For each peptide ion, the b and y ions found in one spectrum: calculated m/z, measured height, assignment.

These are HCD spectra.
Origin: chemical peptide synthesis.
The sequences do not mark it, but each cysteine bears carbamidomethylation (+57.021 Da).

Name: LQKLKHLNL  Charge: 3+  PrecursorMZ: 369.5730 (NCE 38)
132.102;1000 [y1]
242.150;551 [b2]
246.145;273 [y2]
370.245;353 [b3]
374.745;77 [b6++]
483.329;211 [b4]
496.288;197 [y4]
624.383;184 [y5]
748.483;109 [b6]

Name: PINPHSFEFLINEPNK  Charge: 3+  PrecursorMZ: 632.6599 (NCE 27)
147.113;65 [y1]
211.144;283 [b2]
261.156;94 [y2]
280.153;133 [b5++]
323.669;211 [b6++]
325.187;208 [b3]
357.693;76 [y6++]
358.208;602 [y3]
397.203;114 [b7++]
414.235;20 [y7++]
461.725;577 [b8++]
487.251;132 [y4]
487.769;54 [y8++]
535.259;670 [b9++]
559.299;116 [b5]
591.801;347 [b10++]
601.294;835 [y5]
646.331;54 [b6]
648.343;55 [b11++]
705.364;25 [b12++]
714.378;1000 [y6]
737.870;474 [y12++]
769.886;56 [b13++]
786.396;228 [y13++]
793.399;57 [b7]
827.462;470 [y7]
843.418;286 [y14++]
899.960;188 [y15++]
922.442;220 [b8]
974.531;402 [y8]
1069.510;353 [b9]
1103.573;190 [y9]
1182.594;256 [b10]
1250.642;103 [y10]
1295.678;23 [b11]
1337.674;121 [y11]

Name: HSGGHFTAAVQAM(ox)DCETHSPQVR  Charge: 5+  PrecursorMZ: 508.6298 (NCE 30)
175.119;134 [y1]
225.098;33 [b2]
238.604;38 [b5++]
250.153;30 [y4++]
293.669;20 [y5++]
312.138;86 [b6++]
362.198;39 [y6++]
362.662;152 [b7++]
365.177;27 [b11+++]
398.180;491 [b8++]
410.184;27 [y10+++]
412.722;36 [y7++]
433.699;1000 [b9++]
476.200;65 [b5]
483.233;245 [b10++]
499.299;246 [y4]
547.262;136 [b11++]
557.259;160 [y9++]
586.331;259 [y5]
614.772;238 [y10++]
656.299;116 [b13++]
688.290;108 [y11++]
723.390;135 [y6]
723.809;203 [y12++]
724.316;132 [b7]
824.437;87 [y7]
866.390;86 [b9]

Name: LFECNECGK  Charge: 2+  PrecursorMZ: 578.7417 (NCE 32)
147.113;39 [y1]
204.134;108 [y2]
261.160;330 [b2]
364.165;283 [y3]
384.144;25 [y6++]
390.202;40 [b3]
448.665;21 [y7++]
493.208;97 [y4]
522.200;90 [y8++]
607.250;205 [y5]
664.276;6 [b5]
767.281;524 [y6]
793.319;4 [b6]
896.324;1000 [y7]
1043.392;307 [y8]

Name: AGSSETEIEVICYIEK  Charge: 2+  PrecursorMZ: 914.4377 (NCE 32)
129.066;133 [b2]
147.113;116 [y1]
216.098;119 [b3]
276.155;220 [y2]
303.130;22 [b4]
389.239;263 [y3]
432.173;101 [b5]
533.220;62 [b6]
552.303;336 [y4]
662.263;137 [b7]
712.333;781 [y5]
775.347;90 [b8]
825.417;655 [y6]
904.389;94 [b9]
924.486;507 [y7]
1003.458;67 [b10]
1053.529;1000 [y8]
1116.542;19 [b11]
1166.613;731 [y9]
1295.655;408 [y10]
1396.703;561 [y11]
1525.745;110 [y12]

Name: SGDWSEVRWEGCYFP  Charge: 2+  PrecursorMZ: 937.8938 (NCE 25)
116.071;482 [y1]
263.139;741 [y2]
446.167;76 [b4]
533.199;69 [b5]
725.296;586 [b12++]
761.310;371 [b7]
806.828;826 [b13++]
880.362;1000 [b14++]
917.411;251 [b8]
1103.490;75 [b9]
1114.477;124 [y8]
1232.533;281 [b10]
1449.585;106 [b12]
1612.649;240 [b13]

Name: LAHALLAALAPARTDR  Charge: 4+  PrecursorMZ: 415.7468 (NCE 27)
175.119;183 [y1]
185.128;114 [b2]
239.133;37 [y6+++]
300.507;13 [y8+++]
310.200;18 [b6++]
322.187;73 [b3]
324.186;17 [y9+++]
358.196;434 [y6++]
381.237;13 [b8++]
393.224;156 [b4]
393.714;768 [y7++]
450.257;934 [y8++]
485.775;1000 [y9++]
492.620;14 [y14+++]
506.309;330 [b5]
521.294;703 [y10++]
577.836;44 [y11++]
619.393;208 [b6]
634.378;18 [y12++]
669.896;23 [y13++]
690.430;181 [b7]
761.467;125 [b8]
874.551;13 [b9]

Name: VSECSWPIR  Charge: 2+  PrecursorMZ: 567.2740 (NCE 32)
175.119;206 [y1]
187.108;237 [b2]
288.203;57 [y2]
316.150;38 [b3]
385.256;1000 [y3]
409.703;118 [y6++]
474.224;19 [y7++]
476.181;11 [b4]
517.740;10 [y8++]
571.335;347 [y4]
658.367;681 [y5]
818.398;797 [y6]
947.440;618 [y7]
1034.472;812 [y8]

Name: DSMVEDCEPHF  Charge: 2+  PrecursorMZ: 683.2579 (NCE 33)
166.086;296 [y1]
203.066;228 [b2]
303.145;241 [y2]
334.107;288 [b3]
345.139;37 [y5++]
400.198;1000 [y3]
433.175;51 [b4]
529.241;42 [y4]
689.271;165 [y5]
804.298;194 [y6]
933.341;433 [y7]
1032.409;228 [y8]